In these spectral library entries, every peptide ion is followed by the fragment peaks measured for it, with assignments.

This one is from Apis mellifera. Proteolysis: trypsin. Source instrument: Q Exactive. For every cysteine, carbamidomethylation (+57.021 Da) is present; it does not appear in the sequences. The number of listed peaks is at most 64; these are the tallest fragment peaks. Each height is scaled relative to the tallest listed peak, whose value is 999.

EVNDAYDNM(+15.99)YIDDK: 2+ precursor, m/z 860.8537
  120.081 = 46
  129.102 = 113 = y1-H2O
  130.087 = 51 = y1-NH3
  136.076 = 63 = Y immonium
  147.112 = 213 = y1
  159.092 = 71
  175.119 = 380
  183.113 = 138
  185.165 = 139
  200.140 = 185
  201.123 = 256 = a2
  211.108 = 128 = b2-H2O
  213.159 = 120
  228.134 = 208
  229.116 = 49 = b2
  230.078 = 120
  262.141 = 115 = y2
  272.135 = 59
  276.135 = 195
  301.114 = 73
  308.107 = 152
  325.149 = 75 = b3-H2O
  343.160 = 203 = b3
  347.230 = 155
  371.135 = 57
  377.114 = 41
  377.167 = 153 = y3
  389.148 = 125
  436.162 = 243
  440.179 = 159 = b4-H2O
  456.238 = 49
  462.253 = 78
  490.251 = 63 = y4
  492.224 = 61
  556.273 = 44
  583.287 = 51
  585.254 = 231
  601.298 = 144
  648.333 = 289
  653.315 = 50 = y5
  700.840 = 45
  731.440 = 47
  741.383 = 76
  832.498 = 47
  838.438 = 46
  842.484 = 236
  843.476 = 295
  851.926 = 109
  961.460 = 51
  965.426 = 97
  978.501 = 549
  979.490 = 294
  990.572 = 56
  1029.404 = 85 = y8
  1128.484 = 54 = y9-CH4SO
  1134.599 = 135
  1185.560 = 53
  1192.472 = 84 = y9
  1246.606 = 108
  1376.728 = 999
  1459.635 = 55
  1545.766 = 61
  1661.503 = 66
  1701.842 = 743
Chance of being right: 0.99